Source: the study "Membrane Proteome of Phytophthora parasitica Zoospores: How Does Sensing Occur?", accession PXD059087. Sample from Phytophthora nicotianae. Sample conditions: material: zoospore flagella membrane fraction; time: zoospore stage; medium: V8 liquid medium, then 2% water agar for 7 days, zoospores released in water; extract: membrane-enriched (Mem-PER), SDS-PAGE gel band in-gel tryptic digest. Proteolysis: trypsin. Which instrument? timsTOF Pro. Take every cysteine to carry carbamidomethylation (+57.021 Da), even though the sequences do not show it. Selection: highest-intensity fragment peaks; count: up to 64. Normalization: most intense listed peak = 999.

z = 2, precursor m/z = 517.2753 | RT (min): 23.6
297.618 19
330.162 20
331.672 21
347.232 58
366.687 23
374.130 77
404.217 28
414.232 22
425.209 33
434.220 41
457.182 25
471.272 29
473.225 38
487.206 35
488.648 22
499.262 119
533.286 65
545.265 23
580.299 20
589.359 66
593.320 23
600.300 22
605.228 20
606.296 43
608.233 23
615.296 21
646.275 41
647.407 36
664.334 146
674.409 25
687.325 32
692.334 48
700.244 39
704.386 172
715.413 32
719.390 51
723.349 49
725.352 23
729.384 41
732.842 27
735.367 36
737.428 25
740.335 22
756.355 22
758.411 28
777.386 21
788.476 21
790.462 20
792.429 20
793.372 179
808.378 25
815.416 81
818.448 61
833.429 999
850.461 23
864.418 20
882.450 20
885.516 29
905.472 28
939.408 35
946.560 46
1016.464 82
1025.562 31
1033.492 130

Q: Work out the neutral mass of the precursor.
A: M = (m/z − 1.00728) × 2 = 1032.536 Da.

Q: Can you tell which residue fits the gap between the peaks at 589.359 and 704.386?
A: It works out to 115.027, which fits aspartate (D) (residue mass 115.027).

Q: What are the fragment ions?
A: 347.232: y3; 589.359: y5; 704.386: y6; 833.429: y7; 687.325: b6; 815.416: y7-H2O; 487.206: int. IEDE

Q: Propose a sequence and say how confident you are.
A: SIEDELISK
Posterior probability: 0.98

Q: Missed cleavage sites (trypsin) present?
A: No, none.

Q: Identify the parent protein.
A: SEC7 domain-containing protein (L916_18701, W2I2X3), residues 509 to 517; number of other genes with the same peptide: 4.